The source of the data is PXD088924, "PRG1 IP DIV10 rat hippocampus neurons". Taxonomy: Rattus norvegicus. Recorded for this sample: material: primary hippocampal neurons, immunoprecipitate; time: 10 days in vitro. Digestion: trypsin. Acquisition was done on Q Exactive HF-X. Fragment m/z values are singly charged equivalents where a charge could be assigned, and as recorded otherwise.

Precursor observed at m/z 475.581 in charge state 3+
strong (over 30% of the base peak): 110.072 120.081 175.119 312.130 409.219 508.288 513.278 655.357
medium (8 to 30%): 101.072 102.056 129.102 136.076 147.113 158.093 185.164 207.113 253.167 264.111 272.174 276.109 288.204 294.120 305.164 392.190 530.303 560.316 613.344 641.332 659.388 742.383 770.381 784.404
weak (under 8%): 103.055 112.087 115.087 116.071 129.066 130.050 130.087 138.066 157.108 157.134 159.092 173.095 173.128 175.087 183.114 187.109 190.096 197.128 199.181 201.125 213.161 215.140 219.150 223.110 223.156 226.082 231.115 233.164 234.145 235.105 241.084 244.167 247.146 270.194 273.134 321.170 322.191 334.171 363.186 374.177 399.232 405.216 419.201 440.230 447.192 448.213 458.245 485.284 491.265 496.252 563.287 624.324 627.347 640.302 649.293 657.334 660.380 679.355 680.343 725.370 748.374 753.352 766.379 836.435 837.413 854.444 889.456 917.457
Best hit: LRENQEFVSFR
Est. probability: 99%
Runners-up: none found
Modified residues: none; Chemical formula: C63H97N19O19; Backbone bonds with an ion: 9 of 10; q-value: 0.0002; Precursor neutral mass: 1423.721 Da
Peak labels:
101.072,immonium Q
102.056,immonium E
112.087,immonium R-NH3
120.081,immonium F
157.108,y1-H2O
158.093,y1-NH3
175.119,y1
187.109,internal-VS
219.150,internal-FV-CO
247.146,internal-FV
253.167,b2-NH3
270.194,b2
305.164,y2-NH3
321.170,b5^2+
322.191,y2
392.190,y3-NH3
399.232,b3
409.219,y3
448.213,y7-NH3^2+
485.284,a4
491.265,y4-NH3
496.252,b4-NH3
508.288,y4
513.278,b4
613.344,a5
641.332,b5
655.357,y5
742.383,a6
753.352,b6-NH3
766.379,y6-H2O
770.381,b6
784.404,y6
889.456,a7
917.457,b7